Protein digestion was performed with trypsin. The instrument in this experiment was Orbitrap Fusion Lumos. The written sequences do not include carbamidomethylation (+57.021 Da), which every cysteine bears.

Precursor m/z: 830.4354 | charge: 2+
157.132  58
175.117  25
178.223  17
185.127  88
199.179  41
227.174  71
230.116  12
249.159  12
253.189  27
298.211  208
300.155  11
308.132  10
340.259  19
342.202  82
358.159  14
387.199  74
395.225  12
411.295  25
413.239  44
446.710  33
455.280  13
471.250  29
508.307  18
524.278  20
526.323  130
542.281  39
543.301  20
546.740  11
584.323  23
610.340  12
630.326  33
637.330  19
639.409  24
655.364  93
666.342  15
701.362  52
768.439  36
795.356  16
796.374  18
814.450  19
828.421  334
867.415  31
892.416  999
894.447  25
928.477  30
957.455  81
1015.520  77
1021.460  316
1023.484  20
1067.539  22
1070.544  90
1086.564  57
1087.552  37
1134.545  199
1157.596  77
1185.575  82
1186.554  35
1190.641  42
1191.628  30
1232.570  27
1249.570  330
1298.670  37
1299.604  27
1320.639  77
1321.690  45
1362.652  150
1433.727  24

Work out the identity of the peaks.
y1 = 175.12; y7 = 795.36; y8 = 892.42; y8²⁺ = 446.71; y9 = 1021.46; y10 = 1134.55; y11 = 1249.57; y12 = 1362.65; b2 = 185.13; b3 = 298.21; b4 = 411.30; b5 = 526.32; b6 = 639.41; b7 = 768.44; y8-CH4SO = 828.42; y9-CH4SO = 957.46; y10-CH4SO = 1070.54; y11-CH4SO = 1185.58; b5-H2O = 508.31; a2 = 157.13; int IL-CO = 199.18; int IL = 227.17; int ILL = 340.26; int LLD = 342.20; int DLE = 358.16

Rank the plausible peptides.
AILLDLEPGTM[Oxidation]ESVR
Confidence in the match: 99%

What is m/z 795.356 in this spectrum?
At m/z 795.356 the ion is y7, which denotes the last 7 residues (GTMESVR), charge 1+.